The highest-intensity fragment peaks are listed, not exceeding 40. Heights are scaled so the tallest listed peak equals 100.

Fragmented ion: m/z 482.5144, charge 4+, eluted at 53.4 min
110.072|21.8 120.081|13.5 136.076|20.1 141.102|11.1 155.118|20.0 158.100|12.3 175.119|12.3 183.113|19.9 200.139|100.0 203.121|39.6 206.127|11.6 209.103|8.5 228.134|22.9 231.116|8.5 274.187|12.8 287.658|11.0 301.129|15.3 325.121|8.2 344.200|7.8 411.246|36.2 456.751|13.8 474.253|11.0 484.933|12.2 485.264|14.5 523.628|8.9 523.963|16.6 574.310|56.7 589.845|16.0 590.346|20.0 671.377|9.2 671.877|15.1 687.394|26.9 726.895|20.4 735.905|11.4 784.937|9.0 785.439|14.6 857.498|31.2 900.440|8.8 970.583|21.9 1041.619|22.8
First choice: NIMVQYHALGLLYHVR (99%)
Formula: C89H139N25O21S
Theoretical neutral mass: 1926.0298 Da
Mass error: -0.7 ppm
Backbone bonds with an ion: 12 of 15
Source protein: Coatomer subunit gamma-1 (COPG1, Q9Y678)
Location: 189-204
Organism: Homo sapiens
Precursor neutral mass: 1926.028 Da
Order not shown by the fragments: N1-I2, V4-Q5, G10-L11
Ions assigned: {"175.119": "y1 +R", "274.187": "y2 +V", "411.246": "y3 +H", "206.127": "y3^2+", "574.310": "y4 +Y", "287.658": "y4^2+", "687.394": "y5 +L", "344.200": "y5^2+", "857.498": "y7 +GL", "970.583": "y8 +L", "1041.619": "y9 +A", "589.845": "y10^2+ +H", "671.377": "y11^2+ +Y", "784.937": "y13^2+ +VQ", "523.628": "y13^3+", "228.134": "b2 +NI", "726.895": "y12-NH3^2+", "200.139": "a2", "203.121": "int MV-CO", "209.103": "int HA", "231.116": "int MV", "301.129": "int YH", "110.072": "Imm-H", "136.076": "Imm-Y", "523.963": "y13^3+ iso1", "590.346": "y10^2+ iso1", "671.877": "y11^2+ iso1", "785.439": "y13^2+ iso1"}

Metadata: The biological source of the sample is Homo sapiens. Fragmentation used: HCD.